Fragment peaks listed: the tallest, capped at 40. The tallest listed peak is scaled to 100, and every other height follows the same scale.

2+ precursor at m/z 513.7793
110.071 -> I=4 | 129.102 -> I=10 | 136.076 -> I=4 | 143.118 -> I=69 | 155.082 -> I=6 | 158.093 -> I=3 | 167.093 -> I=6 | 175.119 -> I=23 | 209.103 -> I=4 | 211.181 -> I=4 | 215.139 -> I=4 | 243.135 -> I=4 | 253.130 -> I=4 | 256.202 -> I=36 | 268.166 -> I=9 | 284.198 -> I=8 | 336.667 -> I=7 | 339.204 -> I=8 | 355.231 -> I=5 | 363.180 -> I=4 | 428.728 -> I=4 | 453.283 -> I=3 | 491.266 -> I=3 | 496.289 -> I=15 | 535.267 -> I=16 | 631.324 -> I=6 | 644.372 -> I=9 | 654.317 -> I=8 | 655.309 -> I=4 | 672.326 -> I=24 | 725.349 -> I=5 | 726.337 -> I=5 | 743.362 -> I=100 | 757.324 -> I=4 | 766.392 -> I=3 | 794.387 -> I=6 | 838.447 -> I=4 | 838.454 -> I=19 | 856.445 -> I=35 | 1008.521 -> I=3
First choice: (+57.02)-IIAHTQMR (confidence 85%); something else (confidence 15%)
PTMs: carbamidomethylation on the N-terminus | Formula: C43H75N15O12S | Calculated mass: 1025.5440 Da | Explained intensity: 72% | Bond coverage: 5 of 7 | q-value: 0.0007 | From protein: Large ribosomal subunit protein uL3 (Rpl3, P27659) | Location: 162-169 | Taxon: Mus musculus | Residues the ladder does not order: T5-M7
Fragment ions: 110.071 is Imm-H; 143.118 is a1; 158.093 is y1-NH3; 175.119 is y1; 209.103 is int. AH; 256.202 is a2; 284.198 is b2; 336.667 is y5^2; 355.231 is b3; 363.180 is y6-H2O^2; 428.728 is y7^2; 535.267 is y4; 654.317 is y5-H2O; 672.326 is y5; 725.349 is y6-H2O; 726.337 is y6-NH3; 743.362 is y6; 856.445 is y7

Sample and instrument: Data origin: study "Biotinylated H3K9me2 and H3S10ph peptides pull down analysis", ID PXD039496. The sample is from Mus musculus. Conditions of this sample: strain: EGFP-SSC cell line; material: spermatogonial stem cell lysate; time: 48 h differentiation co-culture; extract: biotin-streptavidin peptide pull-down, on-bead digest. Peptides were produced with trypsin as the protease. Data acquired on Orbitrap Fusion Lumos. Peaks come from MaxQuant's processed lists, in which most multiply charged fragments are given as 1+.